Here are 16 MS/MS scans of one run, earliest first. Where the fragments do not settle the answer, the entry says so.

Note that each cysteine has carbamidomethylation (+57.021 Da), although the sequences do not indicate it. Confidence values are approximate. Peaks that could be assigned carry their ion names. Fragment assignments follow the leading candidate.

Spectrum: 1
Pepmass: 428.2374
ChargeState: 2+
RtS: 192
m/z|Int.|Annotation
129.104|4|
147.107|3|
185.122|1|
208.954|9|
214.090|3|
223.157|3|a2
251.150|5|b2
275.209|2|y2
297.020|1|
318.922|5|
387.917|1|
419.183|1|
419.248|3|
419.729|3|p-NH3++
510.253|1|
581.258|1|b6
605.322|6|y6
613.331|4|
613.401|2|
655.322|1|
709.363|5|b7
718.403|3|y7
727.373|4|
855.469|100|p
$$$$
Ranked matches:
  HIDSGAKK (80%)

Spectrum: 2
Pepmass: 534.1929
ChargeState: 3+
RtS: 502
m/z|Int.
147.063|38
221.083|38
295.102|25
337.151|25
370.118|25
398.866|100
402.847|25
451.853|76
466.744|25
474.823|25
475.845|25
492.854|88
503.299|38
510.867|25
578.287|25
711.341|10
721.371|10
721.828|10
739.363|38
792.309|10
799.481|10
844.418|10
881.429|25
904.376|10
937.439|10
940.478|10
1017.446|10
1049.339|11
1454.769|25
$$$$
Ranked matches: no peptide assigned

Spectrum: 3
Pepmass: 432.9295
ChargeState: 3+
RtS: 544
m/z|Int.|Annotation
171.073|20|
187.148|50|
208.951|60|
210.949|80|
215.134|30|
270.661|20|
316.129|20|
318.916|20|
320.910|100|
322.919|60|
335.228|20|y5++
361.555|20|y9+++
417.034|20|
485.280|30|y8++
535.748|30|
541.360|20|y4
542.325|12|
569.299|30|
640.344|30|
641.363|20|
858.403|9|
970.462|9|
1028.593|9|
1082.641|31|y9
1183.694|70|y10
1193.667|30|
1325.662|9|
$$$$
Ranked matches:
  LTLANDKPLRR (90%)
Calculated mass: 1295.7674 Da; Matched intensity: 22%; Bonds covered: 5 of 10

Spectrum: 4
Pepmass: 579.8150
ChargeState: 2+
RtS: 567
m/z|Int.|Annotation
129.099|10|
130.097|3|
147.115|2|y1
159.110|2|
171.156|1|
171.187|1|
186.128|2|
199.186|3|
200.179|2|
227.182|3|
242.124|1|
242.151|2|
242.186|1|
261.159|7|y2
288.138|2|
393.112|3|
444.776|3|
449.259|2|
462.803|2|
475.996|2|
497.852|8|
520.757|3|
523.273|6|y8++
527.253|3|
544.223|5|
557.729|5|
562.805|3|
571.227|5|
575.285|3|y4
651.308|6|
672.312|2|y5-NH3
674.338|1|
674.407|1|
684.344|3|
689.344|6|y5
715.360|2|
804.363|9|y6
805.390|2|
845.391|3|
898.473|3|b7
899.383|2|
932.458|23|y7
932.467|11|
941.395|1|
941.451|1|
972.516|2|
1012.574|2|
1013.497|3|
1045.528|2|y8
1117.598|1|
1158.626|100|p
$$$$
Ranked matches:
  LLKDNQWNK (95%)
Calculated mass: 1157.6193 Da; Matched intensity: 57%; Bonds covered: 7 of 8; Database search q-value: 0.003

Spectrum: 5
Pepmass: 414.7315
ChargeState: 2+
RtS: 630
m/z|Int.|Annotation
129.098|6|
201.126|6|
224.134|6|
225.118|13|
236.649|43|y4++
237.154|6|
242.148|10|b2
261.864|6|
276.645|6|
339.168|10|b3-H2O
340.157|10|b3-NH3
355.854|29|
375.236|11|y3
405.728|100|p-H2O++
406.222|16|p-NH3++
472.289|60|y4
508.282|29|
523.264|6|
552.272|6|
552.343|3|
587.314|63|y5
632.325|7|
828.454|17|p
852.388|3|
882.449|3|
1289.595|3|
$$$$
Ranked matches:
  QLDPSLR (65%)

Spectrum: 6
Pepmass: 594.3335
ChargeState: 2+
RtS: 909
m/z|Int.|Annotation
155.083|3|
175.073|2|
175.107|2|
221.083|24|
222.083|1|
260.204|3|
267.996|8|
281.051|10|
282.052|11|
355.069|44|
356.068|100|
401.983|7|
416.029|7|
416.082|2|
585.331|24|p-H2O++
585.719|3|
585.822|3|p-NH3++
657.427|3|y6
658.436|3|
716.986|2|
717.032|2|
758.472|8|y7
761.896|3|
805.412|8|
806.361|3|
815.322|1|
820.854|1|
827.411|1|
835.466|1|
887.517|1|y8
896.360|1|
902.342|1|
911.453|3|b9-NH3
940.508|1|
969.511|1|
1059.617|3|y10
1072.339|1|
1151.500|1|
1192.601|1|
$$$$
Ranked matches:
  QATETAVNIIK (75%)

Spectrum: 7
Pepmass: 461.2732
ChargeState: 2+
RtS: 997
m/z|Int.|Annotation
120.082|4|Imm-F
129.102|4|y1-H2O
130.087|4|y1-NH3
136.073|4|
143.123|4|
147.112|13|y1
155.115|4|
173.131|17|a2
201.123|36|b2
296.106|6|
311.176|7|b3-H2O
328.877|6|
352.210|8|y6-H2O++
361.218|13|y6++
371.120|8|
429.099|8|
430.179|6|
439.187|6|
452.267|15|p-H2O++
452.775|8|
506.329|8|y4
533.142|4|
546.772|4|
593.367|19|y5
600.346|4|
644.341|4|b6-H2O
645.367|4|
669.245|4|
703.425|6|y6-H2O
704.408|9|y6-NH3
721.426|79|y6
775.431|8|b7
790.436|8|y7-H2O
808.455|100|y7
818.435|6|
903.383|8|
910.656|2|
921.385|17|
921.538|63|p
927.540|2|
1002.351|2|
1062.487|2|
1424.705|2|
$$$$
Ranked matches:
  LSQSFVIK (85%)
Calculated mass: 920.5331 Da; Matched intensity: 79%; Bonds covered: 5 of 7; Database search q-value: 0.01

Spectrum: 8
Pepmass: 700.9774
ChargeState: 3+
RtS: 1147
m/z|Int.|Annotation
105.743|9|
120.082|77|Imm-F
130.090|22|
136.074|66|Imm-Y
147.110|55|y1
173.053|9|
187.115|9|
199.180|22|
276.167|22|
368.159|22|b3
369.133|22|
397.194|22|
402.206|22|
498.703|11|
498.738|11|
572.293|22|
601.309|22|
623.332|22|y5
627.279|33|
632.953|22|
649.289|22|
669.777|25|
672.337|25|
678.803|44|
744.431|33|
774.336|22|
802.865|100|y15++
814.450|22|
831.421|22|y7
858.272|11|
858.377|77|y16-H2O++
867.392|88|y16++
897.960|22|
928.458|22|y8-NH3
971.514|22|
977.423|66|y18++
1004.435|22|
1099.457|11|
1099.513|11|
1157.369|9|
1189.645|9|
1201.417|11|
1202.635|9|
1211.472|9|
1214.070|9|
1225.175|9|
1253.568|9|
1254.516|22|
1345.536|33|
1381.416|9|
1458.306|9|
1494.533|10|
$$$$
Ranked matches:
  FGYEGEADDATNHAYEAIK (90%)
Calculated mass: 2099.9072 Da; Matched intensity: 46%; Bonds covered: 6 of 18; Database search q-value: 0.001

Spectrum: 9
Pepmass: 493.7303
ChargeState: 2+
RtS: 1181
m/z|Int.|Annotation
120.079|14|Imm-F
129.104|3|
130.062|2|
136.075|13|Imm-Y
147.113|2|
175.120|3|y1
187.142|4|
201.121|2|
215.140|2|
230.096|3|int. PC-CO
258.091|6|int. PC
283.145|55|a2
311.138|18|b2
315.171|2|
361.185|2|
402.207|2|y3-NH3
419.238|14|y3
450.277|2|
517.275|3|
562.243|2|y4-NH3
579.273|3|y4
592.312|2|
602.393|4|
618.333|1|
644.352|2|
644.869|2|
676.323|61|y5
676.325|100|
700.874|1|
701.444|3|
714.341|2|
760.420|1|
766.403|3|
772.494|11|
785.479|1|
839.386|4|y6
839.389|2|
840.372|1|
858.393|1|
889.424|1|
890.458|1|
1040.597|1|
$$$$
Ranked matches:
  FYPCPFR (90%)
Calculated mass: 985.4480 Da; Matched intensity: 55%; Bonds covered: 5 of 6; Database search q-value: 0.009

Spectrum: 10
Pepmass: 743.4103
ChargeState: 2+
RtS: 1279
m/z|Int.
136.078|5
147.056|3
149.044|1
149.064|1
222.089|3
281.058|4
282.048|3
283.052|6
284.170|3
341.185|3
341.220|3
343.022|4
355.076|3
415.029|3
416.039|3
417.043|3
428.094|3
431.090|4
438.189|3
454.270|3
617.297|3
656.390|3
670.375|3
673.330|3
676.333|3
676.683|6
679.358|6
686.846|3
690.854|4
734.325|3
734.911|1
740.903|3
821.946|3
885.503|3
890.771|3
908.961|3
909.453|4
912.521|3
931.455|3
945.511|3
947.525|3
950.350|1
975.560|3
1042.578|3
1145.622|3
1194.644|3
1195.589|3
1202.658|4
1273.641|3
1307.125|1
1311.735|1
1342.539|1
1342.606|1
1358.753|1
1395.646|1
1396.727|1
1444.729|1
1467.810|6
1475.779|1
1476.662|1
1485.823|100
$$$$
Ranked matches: unidentified

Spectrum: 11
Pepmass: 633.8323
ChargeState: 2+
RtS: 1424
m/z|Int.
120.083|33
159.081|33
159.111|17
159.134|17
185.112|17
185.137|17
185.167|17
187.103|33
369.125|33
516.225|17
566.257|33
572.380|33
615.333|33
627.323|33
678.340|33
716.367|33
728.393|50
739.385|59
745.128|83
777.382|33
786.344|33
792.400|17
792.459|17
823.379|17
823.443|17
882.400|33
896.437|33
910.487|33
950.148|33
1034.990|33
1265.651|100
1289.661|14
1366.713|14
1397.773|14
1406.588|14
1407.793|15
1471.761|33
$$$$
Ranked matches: unknown

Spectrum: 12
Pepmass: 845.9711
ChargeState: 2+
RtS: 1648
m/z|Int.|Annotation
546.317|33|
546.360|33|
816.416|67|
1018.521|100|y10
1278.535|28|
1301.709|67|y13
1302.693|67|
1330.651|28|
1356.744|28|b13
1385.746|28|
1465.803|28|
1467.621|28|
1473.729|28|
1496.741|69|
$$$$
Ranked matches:
  LLYALVNNGGDIISTK (60%)

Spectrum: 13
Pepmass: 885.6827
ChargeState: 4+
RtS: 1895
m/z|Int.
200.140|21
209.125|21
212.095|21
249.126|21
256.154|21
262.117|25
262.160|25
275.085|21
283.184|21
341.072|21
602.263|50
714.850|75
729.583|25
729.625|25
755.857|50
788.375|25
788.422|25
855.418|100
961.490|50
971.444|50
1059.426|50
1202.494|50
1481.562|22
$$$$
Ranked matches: unidentified

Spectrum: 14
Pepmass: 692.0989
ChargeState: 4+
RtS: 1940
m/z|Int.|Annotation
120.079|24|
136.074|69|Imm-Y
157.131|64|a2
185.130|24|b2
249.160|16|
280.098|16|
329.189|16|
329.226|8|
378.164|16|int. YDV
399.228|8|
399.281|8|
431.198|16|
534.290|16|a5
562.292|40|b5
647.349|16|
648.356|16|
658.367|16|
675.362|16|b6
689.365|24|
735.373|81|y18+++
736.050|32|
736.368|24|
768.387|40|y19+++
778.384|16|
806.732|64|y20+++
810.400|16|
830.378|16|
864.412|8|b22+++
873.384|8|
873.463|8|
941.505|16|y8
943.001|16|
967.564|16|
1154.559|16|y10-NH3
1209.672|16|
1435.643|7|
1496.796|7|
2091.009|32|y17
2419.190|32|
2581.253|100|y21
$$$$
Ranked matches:
  ALYDVIEYDENRLTEAVDVPRER (85%)
Calculated mass: 2764.3668 Da; Matched intensity: 60%; Bonds covered: 7 of 22; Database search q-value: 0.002

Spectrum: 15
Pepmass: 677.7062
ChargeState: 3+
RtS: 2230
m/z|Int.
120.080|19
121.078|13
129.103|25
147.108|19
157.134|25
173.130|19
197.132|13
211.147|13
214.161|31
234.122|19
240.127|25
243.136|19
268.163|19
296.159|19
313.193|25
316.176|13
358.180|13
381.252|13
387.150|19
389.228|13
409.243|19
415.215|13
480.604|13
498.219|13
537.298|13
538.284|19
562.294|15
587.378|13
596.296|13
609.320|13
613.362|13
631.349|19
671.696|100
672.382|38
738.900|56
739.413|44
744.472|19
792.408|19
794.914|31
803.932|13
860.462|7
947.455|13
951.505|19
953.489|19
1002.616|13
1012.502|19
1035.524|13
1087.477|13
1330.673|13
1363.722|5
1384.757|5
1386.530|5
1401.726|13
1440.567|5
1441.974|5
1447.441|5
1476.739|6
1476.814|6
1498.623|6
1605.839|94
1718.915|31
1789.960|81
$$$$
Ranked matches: unidentified

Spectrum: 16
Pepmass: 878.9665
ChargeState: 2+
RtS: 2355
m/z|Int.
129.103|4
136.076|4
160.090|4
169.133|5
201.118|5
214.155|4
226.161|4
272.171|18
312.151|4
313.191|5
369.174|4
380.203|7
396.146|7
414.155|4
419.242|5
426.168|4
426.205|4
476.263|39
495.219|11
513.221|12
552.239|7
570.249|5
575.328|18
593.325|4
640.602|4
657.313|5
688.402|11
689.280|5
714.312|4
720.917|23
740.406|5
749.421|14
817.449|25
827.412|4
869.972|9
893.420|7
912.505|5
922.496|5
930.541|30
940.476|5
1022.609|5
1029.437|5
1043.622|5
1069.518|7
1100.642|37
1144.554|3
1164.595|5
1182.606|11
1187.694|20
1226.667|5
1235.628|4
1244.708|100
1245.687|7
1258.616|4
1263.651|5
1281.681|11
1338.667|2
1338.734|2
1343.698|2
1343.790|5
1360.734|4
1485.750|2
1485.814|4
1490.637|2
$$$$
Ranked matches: unidentified

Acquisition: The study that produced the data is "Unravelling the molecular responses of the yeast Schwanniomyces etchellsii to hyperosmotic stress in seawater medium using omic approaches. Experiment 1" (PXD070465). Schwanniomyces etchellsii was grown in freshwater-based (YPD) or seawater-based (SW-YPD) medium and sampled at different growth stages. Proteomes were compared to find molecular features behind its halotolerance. Sample conditions: organism: Schwanniomyces etchellsii; strain: CECT 11406; material: yeast cells. Enzyme used for proteolysis: trypsin. Which instrument? TripleTOF 6600+.